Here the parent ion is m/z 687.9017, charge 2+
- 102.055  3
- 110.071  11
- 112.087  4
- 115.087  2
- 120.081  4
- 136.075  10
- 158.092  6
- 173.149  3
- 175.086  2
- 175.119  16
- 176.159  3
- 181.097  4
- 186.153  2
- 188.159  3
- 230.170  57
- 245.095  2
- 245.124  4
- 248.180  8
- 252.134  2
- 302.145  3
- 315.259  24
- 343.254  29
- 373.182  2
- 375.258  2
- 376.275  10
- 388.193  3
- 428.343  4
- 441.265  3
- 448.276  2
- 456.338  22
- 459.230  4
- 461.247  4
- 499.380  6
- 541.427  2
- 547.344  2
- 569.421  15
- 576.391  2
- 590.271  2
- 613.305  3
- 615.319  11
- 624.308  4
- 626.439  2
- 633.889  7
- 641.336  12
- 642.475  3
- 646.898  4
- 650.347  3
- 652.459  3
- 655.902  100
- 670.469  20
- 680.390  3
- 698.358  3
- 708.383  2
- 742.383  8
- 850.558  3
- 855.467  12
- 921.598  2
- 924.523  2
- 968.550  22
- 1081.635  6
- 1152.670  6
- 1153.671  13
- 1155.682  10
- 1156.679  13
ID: [+229.1629]-ILLTPM[+15.9949]AAGSR (prob. 99%)
Modifications: a TMT 6/10/11-plex tag on the N-terminus and oxidation on M6
Chemical formula: C57[13C]4H108N15[15N]O17S
Matched intensity: 68%
Backbone bonds with an ion: 6 of 10
Organism: Mus musculus
Order taken from the database: P5-M6, A7-S10
What each peak is:
112.09 → immonium R-NH3
158.09 → y1-NH3
175.12 → y1
230.17 → cleaved tag
245.12 → y2-NH3
302.15 → y3-NH3
315.26 → a1
343.25 → b1
373.18 → y4-NH3
428.34 → a2
456.34 → b2
459.23 → int(LTPM[+15.9949])
461.25 → y5
541.43 → a3
569.42 → b3
590.27 → y6-H2O
641.34 → y7-CH4SO
642.48 → a4
652.46 → b4-H2O
655.90 → prec-CH4SO(2+)
670.47 → b4
742.38 → y8-CH4SO
850.56 → b6-CH4SO
855.47 → y9-CH4SO
921.60 → b7-CH4SO
968.55 → y10-CH4SO

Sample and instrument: This sample is of Mus musculus origin. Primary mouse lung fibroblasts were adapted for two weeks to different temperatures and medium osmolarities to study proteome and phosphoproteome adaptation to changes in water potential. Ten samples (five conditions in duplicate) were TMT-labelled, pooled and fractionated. Sample details: material: primary lung fibroblasts; tmt channels: control, hypoosmotic, hyperosmotic, low temperature, high temperature (duplicates) mixed in one run. Proteolysis: trypsin. Fragmentation: HCD; instrument: Q Exactive.